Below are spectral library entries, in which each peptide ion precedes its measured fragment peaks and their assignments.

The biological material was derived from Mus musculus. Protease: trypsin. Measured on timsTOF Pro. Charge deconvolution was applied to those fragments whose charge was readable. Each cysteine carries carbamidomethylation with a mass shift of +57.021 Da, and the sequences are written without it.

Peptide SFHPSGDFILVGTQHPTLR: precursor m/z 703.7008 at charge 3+
326.162 2
354.158 2 b3-H2O
372.166 3 b3
486.301 4 y4
504.206 2 internal PSGDF
617.288 2 internal PSGDFI
623.360 3 y5
698.359 1
728.298 1 b7
730.380 2
751.420 2 y6
875.368 4 b8
891.460 1
909.487 9 y8
988.449 4 b9
1001.478 2
1008.555 4 y9
1065.475 2
1101.533 1 b10
1121.641 2 y10
1315.618 2
1326.644 1
1343.656 41
1388.667 2
1390.636 3
1401.740 1
1405.691 2
1407.653 100
1572.785 1
1641.872 1
1737.923 8 y16
1856.987 1 y17-H2O
1874.980 3 y17
2111.087 1
Match probability: 99%

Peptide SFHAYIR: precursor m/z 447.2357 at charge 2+
207.110 4 a2
209.103 2 internal HA
213.090 1
235.114 1
249.159 2
268.108 2
269.140 2
271.173 2 y2-NH3
285.133 5 internal FH
288.200 3 y2
298.097 1
321.179 1
328.174 2
346.180 1
354.155 12 b3-H2O
361.047 1
365.234 2
372.166 11 b3
403.717 2 y6++
415.213 2
431.243 1
434.237 4 y3-NH3
438.724 3 p-NH3++
443.202 4 b4
451.266 23 y3
485.011 2
485.248 4 internal HAYI
499.263 3
505.278 4 y4-NH3
507.880 2
516.277 1
522.302 100 y4
546.289 1
549.104 1
551.326 1
581.304 2
599.327 2
602.337 2
615.353 2
619.367 6
624.322 4
642.335 10 y5-NH3
652.414 2
659.360 100 y5
669.348 2
681.363 1
696.374 1
698.873 1
702.028 1
703.388 1
769.395 1
806.432 1 y6
830.444 1
840.411 2
893.460 11 p
1007.578 2
1040.054 2
1088.088 1
1111.111 2
1118.485 1
1175.663 3
1217.652 2
Match probability: 99%